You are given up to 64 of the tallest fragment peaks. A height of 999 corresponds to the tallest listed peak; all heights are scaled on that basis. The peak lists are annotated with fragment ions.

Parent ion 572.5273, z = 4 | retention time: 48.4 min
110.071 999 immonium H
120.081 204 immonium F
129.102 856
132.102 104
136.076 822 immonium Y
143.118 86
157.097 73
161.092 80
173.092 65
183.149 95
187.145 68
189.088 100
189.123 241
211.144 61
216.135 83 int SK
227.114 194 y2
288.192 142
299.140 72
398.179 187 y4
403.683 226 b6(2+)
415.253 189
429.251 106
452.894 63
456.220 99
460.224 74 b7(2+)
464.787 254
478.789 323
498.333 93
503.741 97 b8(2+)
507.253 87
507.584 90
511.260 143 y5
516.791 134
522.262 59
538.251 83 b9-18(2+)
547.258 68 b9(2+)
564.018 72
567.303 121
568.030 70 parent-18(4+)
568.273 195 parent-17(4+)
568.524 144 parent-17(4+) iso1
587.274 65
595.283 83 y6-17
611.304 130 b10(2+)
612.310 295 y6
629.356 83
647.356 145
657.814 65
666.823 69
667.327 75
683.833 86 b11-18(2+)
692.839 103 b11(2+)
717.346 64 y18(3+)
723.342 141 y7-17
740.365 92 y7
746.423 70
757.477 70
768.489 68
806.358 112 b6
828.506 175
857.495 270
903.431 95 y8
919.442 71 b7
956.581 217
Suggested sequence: HSRFYDLSSKYYQTIGNHA, high
Mods: none | Formula: C103H147N29O31 | Explained intensity: 49% | Bonds covered: 12 of 18 | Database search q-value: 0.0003 | Protein's organism: Homo sapiens | Observed mass: 2286.080 Da
Likely also present: STKAKMPIVGL/2 at m/z 572.84, with 132.102 [y1], 189.088 [b2], 189.123 [y2], 288.192 [y3], 647.356 [b6], 828.506 [y8], 857.495 [b8]

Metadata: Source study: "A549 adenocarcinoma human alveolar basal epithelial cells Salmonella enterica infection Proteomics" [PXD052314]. Organisms in this study: Escherichia coli and Homo sapiens. Experimental condition: strain: A549; material: cells. No protease step here; the peptides were measured undigested. How were the spectra acquired? On Orbitrap Exploris 480, using HCD.